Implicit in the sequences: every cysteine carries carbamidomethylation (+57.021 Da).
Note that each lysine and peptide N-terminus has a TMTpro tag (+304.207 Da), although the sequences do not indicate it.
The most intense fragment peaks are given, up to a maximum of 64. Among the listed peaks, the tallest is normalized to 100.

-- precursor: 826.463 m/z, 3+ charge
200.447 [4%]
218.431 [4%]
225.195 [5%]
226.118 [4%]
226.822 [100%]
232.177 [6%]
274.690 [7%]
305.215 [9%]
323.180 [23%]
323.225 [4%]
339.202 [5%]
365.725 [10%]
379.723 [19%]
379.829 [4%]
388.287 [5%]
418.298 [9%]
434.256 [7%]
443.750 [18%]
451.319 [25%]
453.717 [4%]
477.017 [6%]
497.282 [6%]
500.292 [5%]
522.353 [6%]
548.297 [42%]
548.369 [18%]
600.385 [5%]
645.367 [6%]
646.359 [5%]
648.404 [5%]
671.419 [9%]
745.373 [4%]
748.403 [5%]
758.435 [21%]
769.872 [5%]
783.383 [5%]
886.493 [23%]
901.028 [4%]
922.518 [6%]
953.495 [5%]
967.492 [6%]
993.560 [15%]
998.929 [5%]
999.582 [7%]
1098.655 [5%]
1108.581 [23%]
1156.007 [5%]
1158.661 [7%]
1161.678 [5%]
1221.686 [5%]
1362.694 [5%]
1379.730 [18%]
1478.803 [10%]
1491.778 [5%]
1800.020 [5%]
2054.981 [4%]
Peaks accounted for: 600.385 y5; 671.419 y6 +A; 922.518 y8 +NH; 993.560 y9 +A; 497.282 y9 2+; 1108.581 y10 +N[Deamidated]; 1221.686 y11 +I; 1379.730 y13 +GT; 1478.803 y14 +V; 434.256 b1 +E; 548.297 b2 +N; 758.435 b4 +PL; 886.493 b5 +Q; 999.582 b6 +I; 1098.655 b7 +V; 1362.694 y13-NH3; 339.202 internal PLQ; 305.215 tag ion
Sequences that fit:
1) ENPLQIVGTIN[Deamidated]ANHALLAQR, almost certain, 99%
Modifications: deamidation on N11
Molecular formula: C102[13C]7H182N30[15N]2O33
Calculated mass: 2476.3723 Da
Order not shown by the fragments: P3-L4, G8-T9, N13-H14, L16-R20

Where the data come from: Proteins were proteolysed with trypsin. Instrument used: Orbitrap Fusion Lumos.